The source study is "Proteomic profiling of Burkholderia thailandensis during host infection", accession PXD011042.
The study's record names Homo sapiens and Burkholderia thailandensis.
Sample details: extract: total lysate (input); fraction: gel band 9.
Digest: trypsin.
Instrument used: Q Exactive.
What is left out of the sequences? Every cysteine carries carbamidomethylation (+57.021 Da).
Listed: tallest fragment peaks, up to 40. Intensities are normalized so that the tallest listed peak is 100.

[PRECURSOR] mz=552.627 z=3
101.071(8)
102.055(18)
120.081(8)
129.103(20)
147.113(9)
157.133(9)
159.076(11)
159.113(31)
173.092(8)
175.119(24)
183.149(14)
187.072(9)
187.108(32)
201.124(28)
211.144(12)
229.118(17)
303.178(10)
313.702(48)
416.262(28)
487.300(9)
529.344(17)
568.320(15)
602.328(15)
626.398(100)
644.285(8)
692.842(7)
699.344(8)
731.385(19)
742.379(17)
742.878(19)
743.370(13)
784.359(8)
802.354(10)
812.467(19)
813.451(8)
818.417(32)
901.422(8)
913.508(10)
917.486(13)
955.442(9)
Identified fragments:
101.071: Imm-Q
102.055: Imm-E
159.076: int. TG
175.119: y1+
183.149: int. PL-CO
187.072: int. EG
201.124: a2+
211.144: int. PL
229.118: b2+
303.178: y2+
313.702: y5++
416.262: y3+
529.344: y4+
626.398: y5+
644.285: b6+
812.467: y7+
901.422: b9+
913.508: y8+
Top candidate: VEGKDDVTGEPLIQR (99%)
Elemental formula: C70H118N20O26; Backbone bonds with an ion: 10 of 14; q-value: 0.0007; Protein match: Adenylate kinase (adk, Q2T0K4); Protein's organism: Burkholderia thailandensis; Measured neutral mass: 1654.859 Da; Residues whose order the peaks leave open: V1-E2, G3-D6